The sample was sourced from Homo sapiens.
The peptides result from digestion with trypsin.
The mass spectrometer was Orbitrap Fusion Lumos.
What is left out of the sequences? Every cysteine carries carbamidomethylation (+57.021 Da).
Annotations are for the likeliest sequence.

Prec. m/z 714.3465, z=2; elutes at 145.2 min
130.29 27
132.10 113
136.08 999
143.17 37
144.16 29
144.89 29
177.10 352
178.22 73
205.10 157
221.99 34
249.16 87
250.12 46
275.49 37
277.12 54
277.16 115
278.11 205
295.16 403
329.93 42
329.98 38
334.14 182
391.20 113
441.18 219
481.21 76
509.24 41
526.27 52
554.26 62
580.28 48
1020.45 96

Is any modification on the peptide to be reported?
The answer is no.

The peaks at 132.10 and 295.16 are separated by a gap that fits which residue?
The difference is 163.06, which corresponds to tyrosine (Y), residue mass 163.06.

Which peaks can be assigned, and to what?
136.08: imm Y, 295.16: y2, 177.10: a2, 441.18: internal YNY, 278.11: internal YN, 334.14: b3, 205.10: b2, 277.16: y2-18, 391.20: internal NYL, 132.10: y1, 1020.45: b8, 481.21: b4, 554.26: internal YNYL, 277.12: internal FE, 580.28: b5, 250.12: internal YN-28

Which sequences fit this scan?
GFEFVYNYLYL [99%]

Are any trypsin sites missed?
No.

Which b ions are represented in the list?
b2, b3, b4, b5 and b8.

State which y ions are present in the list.
y1 and y2.